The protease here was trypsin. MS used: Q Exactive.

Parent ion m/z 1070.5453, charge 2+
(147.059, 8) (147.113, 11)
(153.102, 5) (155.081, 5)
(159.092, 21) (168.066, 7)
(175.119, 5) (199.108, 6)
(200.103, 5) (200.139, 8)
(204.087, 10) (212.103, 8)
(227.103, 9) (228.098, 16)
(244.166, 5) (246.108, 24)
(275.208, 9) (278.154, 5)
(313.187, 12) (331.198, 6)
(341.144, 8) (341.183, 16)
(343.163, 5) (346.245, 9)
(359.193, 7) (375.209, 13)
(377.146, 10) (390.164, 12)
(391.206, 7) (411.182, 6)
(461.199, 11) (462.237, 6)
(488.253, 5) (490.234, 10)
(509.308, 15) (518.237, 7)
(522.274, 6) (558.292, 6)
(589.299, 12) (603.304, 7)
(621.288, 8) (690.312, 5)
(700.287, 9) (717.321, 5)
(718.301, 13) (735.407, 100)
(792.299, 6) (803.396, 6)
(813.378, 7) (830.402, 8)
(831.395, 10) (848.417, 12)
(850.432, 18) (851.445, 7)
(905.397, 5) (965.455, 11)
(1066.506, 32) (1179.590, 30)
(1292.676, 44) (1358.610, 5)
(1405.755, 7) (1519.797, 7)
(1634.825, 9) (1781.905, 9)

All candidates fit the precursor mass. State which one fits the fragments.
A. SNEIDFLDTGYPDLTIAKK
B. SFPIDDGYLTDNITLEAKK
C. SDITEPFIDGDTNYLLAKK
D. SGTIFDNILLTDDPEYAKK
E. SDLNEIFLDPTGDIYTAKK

SGTIFDNILLTDDPEYAKK (D). Series b and y, matched ions: 3 for A, 4 for B, 3 for C, 18 for D and 3 for E.

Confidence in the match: firm, 99%
Annotation:
- y1, 147.113
- int(PE-28), 199.108
- int(AK), 200.139
- int(PE), 227.103
- b3-18, 228.098
- b3, 246.108
- y2, 275.208
- a4, 331.198
- b4-18, 341.183
- int(DNI), 343.163
- y3, 346.245
- b4, 359.193
- int(FDN), 377.146
- int(PEY), 390.164
- b5-18, 488.253
- y4, 509.308
- int(PEYAK), 589.299
- b6, 621.288
- b7-18, 717.321
- b7-17, 718.301
- y6, 735.407
- b8-18, 830.402
- b8-17, 831.395
- b8, 848.417
- y7, 850.432
- y8, 965.455
- y9, 1066.506
- y10, 1179.590
- y11, 1292.676
- y12, 1405.755
- y13, 1519.797
- y14, 1634.825
- y15, 1781.905